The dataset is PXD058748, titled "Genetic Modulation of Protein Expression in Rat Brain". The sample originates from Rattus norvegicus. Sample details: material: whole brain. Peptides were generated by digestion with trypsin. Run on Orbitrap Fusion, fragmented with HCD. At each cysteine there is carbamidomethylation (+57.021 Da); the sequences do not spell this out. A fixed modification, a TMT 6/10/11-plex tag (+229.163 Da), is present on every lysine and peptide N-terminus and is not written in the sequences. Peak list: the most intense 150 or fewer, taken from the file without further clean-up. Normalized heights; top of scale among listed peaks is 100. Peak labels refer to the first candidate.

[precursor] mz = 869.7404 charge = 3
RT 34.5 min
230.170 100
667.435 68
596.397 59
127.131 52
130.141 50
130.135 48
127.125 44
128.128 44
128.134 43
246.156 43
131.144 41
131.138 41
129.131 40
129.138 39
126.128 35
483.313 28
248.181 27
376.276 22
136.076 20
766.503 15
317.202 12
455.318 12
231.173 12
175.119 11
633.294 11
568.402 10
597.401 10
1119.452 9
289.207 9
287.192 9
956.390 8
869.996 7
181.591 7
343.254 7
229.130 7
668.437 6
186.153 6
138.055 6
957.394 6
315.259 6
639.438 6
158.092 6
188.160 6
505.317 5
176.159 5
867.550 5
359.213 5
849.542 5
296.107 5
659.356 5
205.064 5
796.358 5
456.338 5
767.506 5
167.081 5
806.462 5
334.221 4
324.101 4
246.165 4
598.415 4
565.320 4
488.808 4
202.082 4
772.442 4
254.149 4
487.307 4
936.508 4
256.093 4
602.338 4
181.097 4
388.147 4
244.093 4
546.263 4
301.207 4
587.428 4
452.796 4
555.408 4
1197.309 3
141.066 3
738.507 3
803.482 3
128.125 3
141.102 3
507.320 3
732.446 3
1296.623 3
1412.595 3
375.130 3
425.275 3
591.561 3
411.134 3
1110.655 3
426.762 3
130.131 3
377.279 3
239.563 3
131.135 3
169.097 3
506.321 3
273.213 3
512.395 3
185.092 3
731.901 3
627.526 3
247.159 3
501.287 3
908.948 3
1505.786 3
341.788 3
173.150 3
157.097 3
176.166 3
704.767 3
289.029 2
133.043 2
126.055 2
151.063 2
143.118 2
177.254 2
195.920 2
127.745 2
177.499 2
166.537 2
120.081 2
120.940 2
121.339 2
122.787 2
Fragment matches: 175.12 y1, 246.16 y2, 181.10 y3²⁺, 546.26 y6, 633.29 y7, 796.36 y8, 956.39 y9, 1119.45 y10, 287.19 b1, 483.31 b3, 596.40 b4, 667.44 b5, 766.50 b6, 867.55 b7, 158.09 y1-NH3, 229.13 y2-NH3, 849.54 b7-H2O, 455.32 a3, 568.40 a4, 639.44 a5, 738.51 a6, 202.08 int. SN, 205.06 int. M(+15.99)G, 244.09 int. GAD, 296.11 int. YC-CO, 324.10 int. YC, 411.13 int. CYS, 133.04 imm(C(cam)), 136.08 imm(Y), 230.17 tag ion, 126.13 tag reporter, 127.13 tag reporter, 127.13 tag reporter, 128.13 tag reporter, 128.13 tag reporter, 128.13 tag reporter, 129.13 tag reporter, 129.14 tag reporter, 130.13 tag reporter, 130.14 tag reporter, 130.14 tag reporter, 131.14 tag reporter, 131.14 tag reporter, 131.14 tag reporter, 231.17 tag ion M+1, 247.16 y2 M+1, 597.40 b4 M+1, 668.44 b5 M+1, 767.51 b6 M+1, 957.39 y9 M+1
Best match: GPVLAVTM(+15.99)GSNSEYCYSGGADAR
Assignment confidence: 0.99
Modified residues: oxidation on M8; Precursor error: +1.9 ppm; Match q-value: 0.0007
Looks chimeric with: SPSTGLYANLEK [z=2] - 376.28 y1, 501.29 b3, 505.32 y2, 602.34 b4, 659.36 b5, 732.45 y4, 772.44 b6, 803.48 y5